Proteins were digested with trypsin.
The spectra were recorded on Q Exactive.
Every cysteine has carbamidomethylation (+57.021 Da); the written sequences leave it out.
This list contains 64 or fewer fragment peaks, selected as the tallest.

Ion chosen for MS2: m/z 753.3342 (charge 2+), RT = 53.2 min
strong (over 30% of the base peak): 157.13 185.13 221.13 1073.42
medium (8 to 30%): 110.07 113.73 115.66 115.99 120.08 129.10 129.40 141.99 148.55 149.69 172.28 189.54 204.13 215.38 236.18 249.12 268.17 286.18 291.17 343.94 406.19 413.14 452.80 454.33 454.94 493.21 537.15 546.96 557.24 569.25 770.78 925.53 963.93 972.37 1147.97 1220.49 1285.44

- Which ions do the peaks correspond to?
  204.13	y2
291.17	y3
406.19	y4
569.25	y5
972.37	y8
1073.42	y9
1220.49	y10
185.13	b2
286.18	b3
129.10	y1-H2O
268.17	b3-H2O
157.13	a2
221.13	int(TF-CO)
249.12	int(TF)
120.08	immonium F

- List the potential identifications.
  AITFTCENYDSGK (almost certain)

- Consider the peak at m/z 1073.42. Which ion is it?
  What appears at m/z 1073.42 is y9, namely the last 9 residues (TCENYDSGK), charge 1+.

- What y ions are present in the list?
  y2, y3, y4, y5, y8, y9 and y10.